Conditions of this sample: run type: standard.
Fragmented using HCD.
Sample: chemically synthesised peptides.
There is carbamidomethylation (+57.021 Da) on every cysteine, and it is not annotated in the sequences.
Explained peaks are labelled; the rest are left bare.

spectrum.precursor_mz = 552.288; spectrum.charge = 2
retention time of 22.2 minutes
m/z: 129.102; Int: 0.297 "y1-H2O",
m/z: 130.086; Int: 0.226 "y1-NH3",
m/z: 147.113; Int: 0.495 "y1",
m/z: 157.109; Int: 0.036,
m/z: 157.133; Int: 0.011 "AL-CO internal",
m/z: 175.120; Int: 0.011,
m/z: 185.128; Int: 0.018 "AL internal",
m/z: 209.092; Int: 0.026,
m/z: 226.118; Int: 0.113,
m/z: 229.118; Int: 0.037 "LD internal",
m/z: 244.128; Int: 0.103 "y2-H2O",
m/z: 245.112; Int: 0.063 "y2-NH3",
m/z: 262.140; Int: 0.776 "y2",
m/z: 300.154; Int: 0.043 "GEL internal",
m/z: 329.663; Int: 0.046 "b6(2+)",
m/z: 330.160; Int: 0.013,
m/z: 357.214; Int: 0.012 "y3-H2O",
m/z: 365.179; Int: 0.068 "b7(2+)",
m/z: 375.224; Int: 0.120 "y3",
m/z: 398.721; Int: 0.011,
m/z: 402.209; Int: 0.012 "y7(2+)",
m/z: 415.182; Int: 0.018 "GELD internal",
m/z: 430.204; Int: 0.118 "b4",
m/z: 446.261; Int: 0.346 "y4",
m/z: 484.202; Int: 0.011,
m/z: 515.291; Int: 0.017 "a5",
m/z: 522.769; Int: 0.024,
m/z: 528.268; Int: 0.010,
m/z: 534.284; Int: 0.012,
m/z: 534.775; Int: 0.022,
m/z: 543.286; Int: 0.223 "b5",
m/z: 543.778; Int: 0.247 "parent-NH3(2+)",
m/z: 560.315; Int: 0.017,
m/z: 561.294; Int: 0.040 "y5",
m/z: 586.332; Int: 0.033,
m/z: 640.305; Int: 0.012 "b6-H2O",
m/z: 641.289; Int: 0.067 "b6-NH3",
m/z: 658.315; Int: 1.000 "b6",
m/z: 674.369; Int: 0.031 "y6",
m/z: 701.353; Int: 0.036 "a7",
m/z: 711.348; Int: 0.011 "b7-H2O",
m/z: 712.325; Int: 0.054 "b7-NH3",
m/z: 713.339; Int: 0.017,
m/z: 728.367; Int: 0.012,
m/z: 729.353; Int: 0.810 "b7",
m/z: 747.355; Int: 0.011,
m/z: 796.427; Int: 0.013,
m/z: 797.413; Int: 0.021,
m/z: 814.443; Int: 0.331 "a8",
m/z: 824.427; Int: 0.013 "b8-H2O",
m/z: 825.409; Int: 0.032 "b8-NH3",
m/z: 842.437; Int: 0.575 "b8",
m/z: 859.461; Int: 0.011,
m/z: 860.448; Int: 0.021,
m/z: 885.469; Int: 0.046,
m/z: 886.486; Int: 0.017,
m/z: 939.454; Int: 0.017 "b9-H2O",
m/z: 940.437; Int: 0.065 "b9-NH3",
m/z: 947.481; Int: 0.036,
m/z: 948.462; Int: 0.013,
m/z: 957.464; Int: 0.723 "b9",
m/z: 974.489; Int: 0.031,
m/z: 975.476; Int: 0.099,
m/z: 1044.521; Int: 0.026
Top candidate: RSGELDALDK [near certain, 99%]
Modified residues: none; Chemical formula: C45H78N14O18; Calculated mass: 1102.5619 Da; Share of listed intensity explained: 91%; Backbone bonds with an ion: 7 of 9; Residues the ladder does not order: R1-G3